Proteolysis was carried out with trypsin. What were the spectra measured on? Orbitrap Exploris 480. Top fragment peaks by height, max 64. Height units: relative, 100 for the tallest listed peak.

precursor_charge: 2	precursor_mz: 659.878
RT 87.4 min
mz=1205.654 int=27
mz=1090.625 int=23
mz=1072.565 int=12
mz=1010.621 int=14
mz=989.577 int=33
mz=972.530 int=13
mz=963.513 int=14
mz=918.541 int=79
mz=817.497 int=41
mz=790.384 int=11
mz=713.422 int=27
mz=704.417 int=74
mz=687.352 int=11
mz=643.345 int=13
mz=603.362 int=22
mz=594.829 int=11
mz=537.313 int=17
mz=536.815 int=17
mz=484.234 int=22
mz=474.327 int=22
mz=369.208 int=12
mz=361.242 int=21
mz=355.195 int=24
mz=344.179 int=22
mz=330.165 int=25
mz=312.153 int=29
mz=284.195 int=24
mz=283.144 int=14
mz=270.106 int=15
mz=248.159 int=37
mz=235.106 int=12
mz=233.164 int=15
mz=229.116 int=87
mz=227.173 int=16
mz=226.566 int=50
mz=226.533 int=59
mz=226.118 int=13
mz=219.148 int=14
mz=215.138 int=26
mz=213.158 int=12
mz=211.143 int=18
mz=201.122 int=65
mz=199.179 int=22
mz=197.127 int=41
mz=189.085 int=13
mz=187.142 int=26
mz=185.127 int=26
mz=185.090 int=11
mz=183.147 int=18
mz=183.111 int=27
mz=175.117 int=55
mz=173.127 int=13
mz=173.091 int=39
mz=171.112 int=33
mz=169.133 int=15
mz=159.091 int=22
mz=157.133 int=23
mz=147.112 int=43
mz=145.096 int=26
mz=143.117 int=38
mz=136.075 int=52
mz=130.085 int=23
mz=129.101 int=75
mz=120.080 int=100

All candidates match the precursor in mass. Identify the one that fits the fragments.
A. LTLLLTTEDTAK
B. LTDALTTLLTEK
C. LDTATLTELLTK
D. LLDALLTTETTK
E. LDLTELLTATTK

Option C. b and y ions that find a matching peak: 3 for A, 8 for B, 13 for C, 4 for D and 5 for E.

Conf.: 0.99
Peak labels:
- y1-H2O, 129.101
- y1-NH3, 130.085
- y1, 147.112
- a2, 201.122
- b2, 229.116
- y2, 248.159
- b3-H2O, 312.153
- b3, 330.165
- int(LTE), 344.179
- y3, 361.242
- y4, 474.327
- b5-H2O, 484.234
- y10-H2O(2+), 536.815
- y10-NH3(2+), 537.313
- y11-NH3(2+), 594.829
- y5, 603.362
- y6, 704.417
- y7, 817.497
- y8, 918.541
- y9, 989.577
- y10, 1090.625
- y11, 1205.654